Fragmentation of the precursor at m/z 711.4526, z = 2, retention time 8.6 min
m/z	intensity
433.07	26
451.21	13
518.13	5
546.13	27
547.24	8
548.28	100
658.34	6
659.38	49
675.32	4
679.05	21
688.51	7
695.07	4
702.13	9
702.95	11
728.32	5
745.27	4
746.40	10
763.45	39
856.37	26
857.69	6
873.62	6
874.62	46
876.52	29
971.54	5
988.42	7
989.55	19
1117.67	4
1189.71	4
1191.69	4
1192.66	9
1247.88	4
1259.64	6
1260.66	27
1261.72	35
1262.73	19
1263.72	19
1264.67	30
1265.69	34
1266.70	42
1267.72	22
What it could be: {"[iTRAQ8plex]-QIISQPK[iTRAQ8plex]": "near certain"}
Mods: an iTRAQ 8-plex tag on the N-terminus and an iTRAQ 8-plex tag on K7
Molecular formula: C50[13C]14H112N16[15N]2O17
Calculated mass: 1420.8863 Da
Share of listed intensity explained: 55%
Bonds covered: 6 of 6
Species: Saccharomyces cerevisiae
Measured neutral mass: 1420.891 Da
Order not fixed by the main ion series: none
Fragment assignments:
451.21	y1
548.28	y2
763.45	y4
876.52	y5
989.55	y6
433.07	b1
546.13	b2
659.38	b3
746.40	b4
874.62	b5
658.34	y3-H2O
745.27	y4-H2O
728.32	b4-H2O
856.37	b5-H2O
702.13	prec-H2O++
547.24	b2 13C

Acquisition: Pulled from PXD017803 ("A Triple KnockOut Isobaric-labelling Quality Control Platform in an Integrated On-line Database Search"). Species of origin: Saccharomyces cerevisiae. Peptides were produced with trypsin as the protease. The experiment used CID for fragmentation. The fragment scans are low resolution (about ±0.5 m/z).